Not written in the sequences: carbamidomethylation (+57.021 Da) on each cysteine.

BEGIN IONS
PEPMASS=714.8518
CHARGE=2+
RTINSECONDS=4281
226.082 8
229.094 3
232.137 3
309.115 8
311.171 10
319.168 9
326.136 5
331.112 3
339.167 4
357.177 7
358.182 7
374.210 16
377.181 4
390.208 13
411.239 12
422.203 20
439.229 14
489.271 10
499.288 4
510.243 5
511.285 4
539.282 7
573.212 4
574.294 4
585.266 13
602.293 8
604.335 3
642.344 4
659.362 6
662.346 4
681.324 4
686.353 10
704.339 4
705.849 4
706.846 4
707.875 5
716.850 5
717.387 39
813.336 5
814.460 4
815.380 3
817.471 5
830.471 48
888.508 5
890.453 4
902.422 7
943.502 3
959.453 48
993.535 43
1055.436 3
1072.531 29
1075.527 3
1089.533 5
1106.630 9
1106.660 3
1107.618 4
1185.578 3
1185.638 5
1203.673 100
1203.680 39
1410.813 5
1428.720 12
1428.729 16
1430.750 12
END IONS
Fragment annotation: b2-H2O = 226.082; b3-H2O = 339.167; b3 = 357.177; y5 = 539.282; y6 = 686.353; precursor-H2O++ = 705.849; y7 = 815.380; y8 = 902.422; y9 = 959.453; y10 = 1072.531; y11 = 1185.638
Peptide candidates:
#1 ENILGSEFSFGTK: very high
Elemental formula: C64H97N15O22
Calculated mass: 1427.6933 Da
Precursor error: -2.9 ppm
Matched intensity: 18%
Residues whose order the peaks leave open: E1-N2, S9-K13

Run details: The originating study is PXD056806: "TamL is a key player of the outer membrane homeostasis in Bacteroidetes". The sample is from Flavobacterium johnsoniae. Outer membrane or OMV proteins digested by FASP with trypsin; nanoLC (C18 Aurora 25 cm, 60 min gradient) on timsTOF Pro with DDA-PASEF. Sample details: medium: CYE medium. Proteins were subjected to digestion with trypsin. Measured on timsTOF Pro.